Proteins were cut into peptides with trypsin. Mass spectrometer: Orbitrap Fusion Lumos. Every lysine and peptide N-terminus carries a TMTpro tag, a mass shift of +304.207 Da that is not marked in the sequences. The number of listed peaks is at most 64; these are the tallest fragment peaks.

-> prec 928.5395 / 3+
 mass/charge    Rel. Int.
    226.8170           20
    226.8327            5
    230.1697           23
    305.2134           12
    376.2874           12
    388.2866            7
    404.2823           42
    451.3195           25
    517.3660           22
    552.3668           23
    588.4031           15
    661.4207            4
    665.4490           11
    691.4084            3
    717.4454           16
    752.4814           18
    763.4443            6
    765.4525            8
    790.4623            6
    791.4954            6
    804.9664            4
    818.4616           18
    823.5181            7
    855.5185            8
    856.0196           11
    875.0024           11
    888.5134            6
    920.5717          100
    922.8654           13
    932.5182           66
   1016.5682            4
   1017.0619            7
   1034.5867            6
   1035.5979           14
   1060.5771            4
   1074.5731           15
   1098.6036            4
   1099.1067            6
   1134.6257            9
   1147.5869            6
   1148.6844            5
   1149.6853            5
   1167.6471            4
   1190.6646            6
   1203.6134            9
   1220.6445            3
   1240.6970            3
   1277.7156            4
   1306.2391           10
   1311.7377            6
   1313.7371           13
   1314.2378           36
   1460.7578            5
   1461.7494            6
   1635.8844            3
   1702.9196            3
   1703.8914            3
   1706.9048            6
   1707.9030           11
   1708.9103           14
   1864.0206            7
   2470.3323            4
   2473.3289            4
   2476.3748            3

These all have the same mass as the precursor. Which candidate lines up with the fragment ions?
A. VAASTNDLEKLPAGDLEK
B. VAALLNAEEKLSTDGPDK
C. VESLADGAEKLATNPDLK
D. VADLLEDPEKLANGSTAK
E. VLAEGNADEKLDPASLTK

Pick E, VLAEGNADEKLDPASLTK. The b and y ions that match come to 3 for A, 3 for B, 4 for C, 4 for D and 23 for E.

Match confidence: high
Ions assigned: 305.21 is whole tag; 376.29 is a1; 404.28 is b1; 451.32 is y1; 517.37 is b2; 552.37 is y2; 588.40 is b3; 661.42 is int(KLD); 665.45 is y3; 717.45 is b4; 752.48 is y4; 790.46 is int(DEKL); 818.46 is b10^2+; 823.52 is y5; 855.52 is y10^2+; 856.02 is y10^2+ iso1; 875.00 is b11^2+; 888.51 is b6; 920.57 is y6; 922.87 is parent-NH3^3+; 932.52 is b12^2+; 1016.57 is b14^2+; 1017.06 is b14^2+ iso1; 1035.60 is y7; 1074.57 is b8; 1098.60 is y15^2+; 1099.11 is y15^2+ iso1; 1148.68 is y8; 1149.69 is y8 iso1; 1190.66 is y17^2+; 1203.61 is b9; 1864.02 is b12